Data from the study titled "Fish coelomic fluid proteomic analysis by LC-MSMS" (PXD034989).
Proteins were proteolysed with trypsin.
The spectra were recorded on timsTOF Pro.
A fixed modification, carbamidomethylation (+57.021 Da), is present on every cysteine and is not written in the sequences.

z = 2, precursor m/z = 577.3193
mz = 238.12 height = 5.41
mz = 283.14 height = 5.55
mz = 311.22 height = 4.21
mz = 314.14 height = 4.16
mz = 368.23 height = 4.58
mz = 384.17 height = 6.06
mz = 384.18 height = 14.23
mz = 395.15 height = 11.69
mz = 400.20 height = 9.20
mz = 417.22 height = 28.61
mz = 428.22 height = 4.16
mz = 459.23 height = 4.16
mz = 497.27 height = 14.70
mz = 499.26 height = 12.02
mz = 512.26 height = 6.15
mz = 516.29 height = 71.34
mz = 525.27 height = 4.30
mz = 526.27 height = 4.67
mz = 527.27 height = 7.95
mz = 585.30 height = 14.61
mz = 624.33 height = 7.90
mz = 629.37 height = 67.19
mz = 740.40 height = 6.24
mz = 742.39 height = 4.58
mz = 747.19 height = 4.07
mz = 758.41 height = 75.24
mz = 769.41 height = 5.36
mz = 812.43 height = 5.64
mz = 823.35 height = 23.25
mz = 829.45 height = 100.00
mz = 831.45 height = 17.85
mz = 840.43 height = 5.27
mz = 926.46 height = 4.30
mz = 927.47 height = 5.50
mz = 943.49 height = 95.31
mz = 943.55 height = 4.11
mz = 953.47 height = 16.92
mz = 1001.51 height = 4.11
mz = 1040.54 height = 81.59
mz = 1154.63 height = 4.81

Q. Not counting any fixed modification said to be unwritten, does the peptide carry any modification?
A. Negative.

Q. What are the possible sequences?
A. IPNAEIVGGQR [99%]

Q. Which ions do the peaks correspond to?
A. y8 829.45; y9 943.49; y10 1040.54; y7 758.41; y5 516.29; y6 629.37; y4 417.22; a5 497.27; y5-NH3 499.26; int(PNAEIV) 624.33; y7-H2O 740.40; y10-NH3++ 512.26; int(PNA) 283.14; b5 525.27; y9-NH3 926.46

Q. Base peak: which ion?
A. mz=829.45; ion=y8; description=the last 8 residues (AEIVGGQR), charge 1+